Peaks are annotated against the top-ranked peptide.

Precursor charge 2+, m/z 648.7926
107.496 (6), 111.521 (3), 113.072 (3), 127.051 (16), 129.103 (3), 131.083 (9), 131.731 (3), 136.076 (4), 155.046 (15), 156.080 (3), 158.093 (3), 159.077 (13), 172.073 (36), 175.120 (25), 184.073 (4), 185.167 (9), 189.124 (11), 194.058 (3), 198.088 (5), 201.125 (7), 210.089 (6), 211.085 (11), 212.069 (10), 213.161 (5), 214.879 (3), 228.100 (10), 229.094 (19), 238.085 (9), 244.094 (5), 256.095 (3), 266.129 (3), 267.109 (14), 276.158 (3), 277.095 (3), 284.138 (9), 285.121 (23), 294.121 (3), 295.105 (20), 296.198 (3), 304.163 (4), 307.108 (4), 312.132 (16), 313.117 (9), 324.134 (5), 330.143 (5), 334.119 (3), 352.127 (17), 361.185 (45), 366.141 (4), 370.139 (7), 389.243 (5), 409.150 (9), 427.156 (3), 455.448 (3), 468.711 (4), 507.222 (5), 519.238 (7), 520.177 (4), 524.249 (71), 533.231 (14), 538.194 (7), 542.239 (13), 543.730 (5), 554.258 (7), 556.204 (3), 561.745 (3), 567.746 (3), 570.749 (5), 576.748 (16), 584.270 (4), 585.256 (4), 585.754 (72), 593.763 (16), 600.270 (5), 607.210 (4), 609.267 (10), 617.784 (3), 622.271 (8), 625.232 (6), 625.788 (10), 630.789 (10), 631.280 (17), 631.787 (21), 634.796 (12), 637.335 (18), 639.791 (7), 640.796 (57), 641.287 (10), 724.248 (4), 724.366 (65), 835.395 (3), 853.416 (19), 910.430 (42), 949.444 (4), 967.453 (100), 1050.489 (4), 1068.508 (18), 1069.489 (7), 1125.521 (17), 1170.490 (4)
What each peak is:
175.120  y_1
304.163  y_2
361.185  y_3
524.249  y_4
637.335  y_5
724.366  y_6
853.416  y_7
910.430  y_8
967.453  y_9
1068.508  y_10
1125.521  y_11
172.073  b_2
229.094  b_3
330.143  b_4
158.093  y_1-NH3
507.222  y_4-NH3
835.395  y_7-H2O
949.444  y_9-H2O
1050.489  y_10-H2O
554.258  y_11-H2O++
155.046  b_2-NH3
211.085  b_3-H2O
212.069  b_3-NH3
312.132  b_4-H2O
313.117  b_4-NH3
370.139  b_5-NH3
427.156  b_6-NH3
556.204  b_7-NH3
639.791  precursor-H2O++
131.083  GT-CO internal
159.077  GT internal
201.125  SI internal
244.094  GGE internal
136.076  Imm-Y
Sequence: GNGTGGESIYGER
ID confidence: 99%
Other possibilities: none close
Modifications: none | Theoretical neutral mass: 1295.5742 Da | Precursor mass error: -2.7 ppm | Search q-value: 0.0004 | Measured neutral mass: 1295.571 Da

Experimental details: Organism of origin: Marchantia polymorpha. The proteins underwent trypsin digestion. How were the spectra acquired? On Q Exactive, using HCD.